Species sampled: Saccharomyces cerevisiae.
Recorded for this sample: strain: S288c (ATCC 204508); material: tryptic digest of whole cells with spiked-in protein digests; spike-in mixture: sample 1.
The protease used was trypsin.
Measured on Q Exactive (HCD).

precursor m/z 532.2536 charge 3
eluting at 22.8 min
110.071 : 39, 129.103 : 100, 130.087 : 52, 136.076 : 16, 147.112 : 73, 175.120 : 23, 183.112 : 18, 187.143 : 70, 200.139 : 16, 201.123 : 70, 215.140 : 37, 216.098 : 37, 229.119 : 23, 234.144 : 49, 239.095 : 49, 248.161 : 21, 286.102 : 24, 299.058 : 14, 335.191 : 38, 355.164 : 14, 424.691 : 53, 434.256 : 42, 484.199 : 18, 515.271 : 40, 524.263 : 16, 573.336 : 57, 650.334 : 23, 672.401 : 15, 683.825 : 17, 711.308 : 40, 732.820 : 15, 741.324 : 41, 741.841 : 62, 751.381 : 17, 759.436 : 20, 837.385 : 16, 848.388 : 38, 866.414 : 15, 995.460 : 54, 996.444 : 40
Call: IDNEKEDTSEVSTK, 99%
Modifications: none
Theoretical neutral mass: 1593.7370 Da
Precursor error: +1.2 ppm
Bond coverage: 10 of 13
Taxon: Saccharomyces cerevisiae
Precursor neutral mass: 1593.739 Da
Order taken from the database: N3-K5, S9-E10
Assignments: 129.103 is y1-H2O; 130.087 is y1-NH3; 147.112 is y1; 201.123 is a2; 229.119 is b2; 248.161 is y2; 335.191 is y3; 434.256 is y4; 650.334 is y6; 683.825 is y12^2; 732.820 is y13-NH3^2; 741.324 is y13^2; 751.381 is y7; 848.388 is y8-H2O; 866.414 is y8; 995.460 is y9